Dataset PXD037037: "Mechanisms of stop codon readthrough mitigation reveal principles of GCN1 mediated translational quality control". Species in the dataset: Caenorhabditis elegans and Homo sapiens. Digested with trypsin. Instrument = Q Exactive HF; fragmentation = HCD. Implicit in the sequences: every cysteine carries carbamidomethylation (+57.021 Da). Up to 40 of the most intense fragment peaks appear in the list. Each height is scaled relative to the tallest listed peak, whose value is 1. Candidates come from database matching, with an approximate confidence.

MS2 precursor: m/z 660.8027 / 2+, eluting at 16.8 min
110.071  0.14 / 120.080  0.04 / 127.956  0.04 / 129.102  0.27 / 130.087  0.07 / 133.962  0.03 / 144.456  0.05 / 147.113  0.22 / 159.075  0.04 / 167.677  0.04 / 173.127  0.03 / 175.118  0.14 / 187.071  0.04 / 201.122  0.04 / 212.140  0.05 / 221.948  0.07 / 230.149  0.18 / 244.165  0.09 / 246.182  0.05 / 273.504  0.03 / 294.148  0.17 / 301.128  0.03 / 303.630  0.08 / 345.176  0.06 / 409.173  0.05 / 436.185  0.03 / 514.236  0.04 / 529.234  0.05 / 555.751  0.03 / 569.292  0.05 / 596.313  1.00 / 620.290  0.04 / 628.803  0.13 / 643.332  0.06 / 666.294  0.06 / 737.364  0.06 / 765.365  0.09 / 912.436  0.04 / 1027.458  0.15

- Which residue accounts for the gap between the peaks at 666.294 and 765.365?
  The gap comes to 99.071. The residue that fits is valine (V), residue mass 99.068.

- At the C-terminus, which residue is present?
  Lysine, written K.

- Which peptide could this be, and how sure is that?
  GEADRHVFDM(ox)K
Est. probability: 0.99

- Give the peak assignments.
  y1 (147.113), y2 (294.148), y3 (409.173), b2 (187.071), b5 (529.234), b6 (666.294), b7 (765.365), b8 (912.436), b9 (1027.458), b9++ (514.236), y1-H2O (129.102), y1-NH3 (130.087), y2-CH4SO (230.149), y3-CH4SO (345.176), a2 (159.075), a7 (737.364), precursor-CH4SO++ (628.803), imm(H) (110.071), imm(F) (120.080)

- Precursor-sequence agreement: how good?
  The calculated value is m/z 660.8037, and the resulting error is -1.5 ppm.

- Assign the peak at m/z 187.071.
  The ion observed at m/z 187.071 is b2. It represents the first 2 residues (GE), charge 1+.

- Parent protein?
  GTP-binding protein 4 (GTPBP4, Q9BZE4, Homo sapiens), residues 607 to 617.